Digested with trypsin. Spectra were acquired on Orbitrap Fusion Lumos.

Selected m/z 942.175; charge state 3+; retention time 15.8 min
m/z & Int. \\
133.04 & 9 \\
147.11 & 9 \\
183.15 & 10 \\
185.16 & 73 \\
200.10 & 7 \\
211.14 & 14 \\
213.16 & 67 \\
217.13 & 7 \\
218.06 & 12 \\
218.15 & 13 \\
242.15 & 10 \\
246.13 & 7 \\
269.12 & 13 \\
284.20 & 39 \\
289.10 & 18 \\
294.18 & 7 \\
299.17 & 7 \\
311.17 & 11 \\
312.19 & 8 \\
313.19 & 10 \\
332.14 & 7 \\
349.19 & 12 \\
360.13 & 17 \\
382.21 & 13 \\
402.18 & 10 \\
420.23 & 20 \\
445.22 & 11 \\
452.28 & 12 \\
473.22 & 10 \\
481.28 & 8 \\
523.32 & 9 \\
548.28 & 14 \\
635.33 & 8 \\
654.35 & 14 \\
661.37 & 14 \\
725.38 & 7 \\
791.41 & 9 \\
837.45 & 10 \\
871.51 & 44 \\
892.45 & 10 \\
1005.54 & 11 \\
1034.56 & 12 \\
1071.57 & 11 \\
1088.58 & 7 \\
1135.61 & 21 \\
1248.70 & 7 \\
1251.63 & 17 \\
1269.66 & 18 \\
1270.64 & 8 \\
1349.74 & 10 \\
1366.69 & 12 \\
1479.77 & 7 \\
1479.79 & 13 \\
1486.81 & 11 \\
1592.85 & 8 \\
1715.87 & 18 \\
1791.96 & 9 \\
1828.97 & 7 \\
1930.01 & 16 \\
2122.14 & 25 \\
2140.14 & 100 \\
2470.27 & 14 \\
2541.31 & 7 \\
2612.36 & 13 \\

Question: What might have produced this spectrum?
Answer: IVAAGC[Carbamidomethyl]IPLTLGGDHTITYPILQAMAK (99%)

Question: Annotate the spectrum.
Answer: 133.04 C(cam) immonium, 147.11 y1, 183.15 int. IP-CO, 185.16 a2, 200.10 int. QA, 211.14 int. IP, 213.16 b2, 218.06 int. GC[Carbamidomethyl], 218.15 y2, 242.15 int. LQ, 284.20 b3, 289.10 int. AGC[Carbamidomethyl], 294.18 int. PLT-H2O, 299.17 int. VAAG, 312.19 int. PLT, 313.19 int. LQA, 349.19 y3, 360.13 int. AAGC[Carbamidomethyl], 402.18 int. AGC[Carbamidomethyl]I, 420.23 y4, 452.28 int. PILQ, 523.32 int. PILQA, 548.28 y5, 661.37 y6, 871.51 y8, 1034.56 y9, 1135.61 y10, 1248.70 y11, 1349.74 y12, 1486.81 y13, 1715.87 y16, 1828.97 y17, 1930.01 y18, 2122.14 y20-H2O, 2140.14 y20, 2470.27 y23, 2541.31 y24, 2612.36 y25

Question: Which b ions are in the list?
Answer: b2 and b3.

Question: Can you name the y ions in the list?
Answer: y1, y2, y3, y4, y5, y6, y8, y9, y10, y11, y12, y13, y16, y17, y18, y20, y23, y24 and y25.

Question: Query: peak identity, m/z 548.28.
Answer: Peak at m/z 548.28, assigned y5: the last 5 residues (QAMAK), charge 1+.

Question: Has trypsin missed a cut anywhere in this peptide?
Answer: Zero missed sites.